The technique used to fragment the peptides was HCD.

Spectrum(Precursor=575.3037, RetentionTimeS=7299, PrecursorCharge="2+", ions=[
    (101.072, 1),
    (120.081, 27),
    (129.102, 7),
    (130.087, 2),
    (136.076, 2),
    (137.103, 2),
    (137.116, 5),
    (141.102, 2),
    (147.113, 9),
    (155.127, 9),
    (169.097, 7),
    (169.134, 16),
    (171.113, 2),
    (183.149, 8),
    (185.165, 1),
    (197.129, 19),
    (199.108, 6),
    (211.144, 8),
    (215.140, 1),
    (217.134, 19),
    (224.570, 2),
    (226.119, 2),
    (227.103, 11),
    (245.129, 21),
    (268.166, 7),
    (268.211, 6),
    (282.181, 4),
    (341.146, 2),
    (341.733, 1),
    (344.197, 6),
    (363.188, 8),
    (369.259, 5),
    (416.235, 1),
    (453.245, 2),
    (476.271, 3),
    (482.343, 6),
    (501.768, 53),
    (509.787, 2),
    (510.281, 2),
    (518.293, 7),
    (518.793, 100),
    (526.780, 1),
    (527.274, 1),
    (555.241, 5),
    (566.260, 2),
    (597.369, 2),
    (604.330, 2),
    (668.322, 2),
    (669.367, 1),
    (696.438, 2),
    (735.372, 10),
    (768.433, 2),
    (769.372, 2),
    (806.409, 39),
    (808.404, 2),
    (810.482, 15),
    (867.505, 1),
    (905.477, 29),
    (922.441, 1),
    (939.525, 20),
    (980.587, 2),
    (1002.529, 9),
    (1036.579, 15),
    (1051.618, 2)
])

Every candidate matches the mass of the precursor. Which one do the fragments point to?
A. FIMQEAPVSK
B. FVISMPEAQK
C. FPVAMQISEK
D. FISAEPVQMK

Choose C, FPVAMQISEK.

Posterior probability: 0.99
Fragment assignments:
y(9)^2+: 501.768
y(7): 806.409
y(8): 905.477
imm F: 120.081
b(2): 245.129
a(2): 217.134
internal PV: 197.129
internal PV-28: 169.134
y(6): 735.372
y(9): 1002.529
y(1): 147.113
y(3): 363.188
y(1)-18: 129.102
internal PVA: 268.166
b(3): 344.197
y(4): 476.271
y(5): 604.330
y(8)^2+: 453.245
internal VA: 171.113
y(1)-17: 130.087
imm Q: 101.072